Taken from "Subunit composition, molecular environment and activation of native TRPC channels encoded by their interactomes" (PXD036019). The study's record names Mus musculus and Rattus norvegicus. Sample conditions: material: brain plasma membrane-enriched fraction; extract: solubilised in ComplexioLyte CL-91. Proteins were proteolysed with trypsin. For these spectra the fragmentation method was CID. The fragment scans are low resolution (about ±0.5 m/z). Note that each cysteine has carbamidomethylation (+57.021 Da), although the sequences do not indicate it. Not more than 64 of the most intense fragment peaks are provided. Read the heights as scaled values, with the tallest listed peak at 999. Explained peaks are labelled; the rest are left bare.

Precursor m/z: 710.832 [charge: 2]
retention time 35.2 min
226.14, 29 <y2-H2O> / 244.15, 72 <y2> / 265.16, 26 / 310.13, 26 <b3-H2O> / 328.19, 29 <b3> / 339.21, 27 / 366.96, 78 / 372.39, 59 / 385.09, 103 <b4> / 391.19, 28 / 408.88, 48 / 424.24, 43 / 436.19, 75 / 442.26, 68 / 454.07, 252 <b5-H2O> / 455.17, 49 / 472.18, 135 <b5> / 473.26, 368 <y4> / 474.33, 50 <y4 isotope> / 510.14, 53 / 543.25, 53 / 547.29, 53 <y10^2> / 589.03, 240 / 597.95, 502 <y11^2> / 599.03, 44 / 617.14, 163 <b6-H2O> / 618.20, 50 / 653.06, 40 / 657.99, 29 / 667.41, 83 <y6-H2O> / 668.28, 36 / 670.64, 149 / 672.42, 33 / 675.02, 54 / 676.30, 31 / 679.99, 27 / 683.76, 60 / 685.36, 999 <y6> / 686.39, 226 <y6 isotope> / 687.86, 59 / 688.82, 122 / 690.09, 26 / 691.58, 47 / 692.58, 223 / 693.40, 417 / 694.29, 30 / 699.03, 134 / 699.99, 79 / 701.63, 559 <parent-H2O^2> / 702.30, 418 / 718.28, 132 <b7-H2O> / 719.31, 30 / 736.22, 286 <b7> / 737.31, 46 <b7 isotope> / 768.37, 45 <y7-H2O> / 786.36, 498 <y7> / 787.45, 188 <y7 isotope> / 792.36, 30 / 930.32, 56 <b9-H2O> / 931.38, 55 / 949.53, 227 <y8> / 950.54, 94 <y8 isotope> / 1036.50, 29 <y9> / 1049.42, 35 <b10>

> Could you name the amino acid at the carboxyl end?
Lysine, written K.

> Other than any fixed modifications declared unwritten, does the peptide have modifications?
Yep: cyclisation to pyroglutamate on the N-terminus.

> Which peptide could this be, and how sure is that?
#1 (-17.03)-QDTGSYTPDTKPK - 99%

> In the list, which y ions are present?
y2, y4, y6, y7, y8, y9, y10 and y11.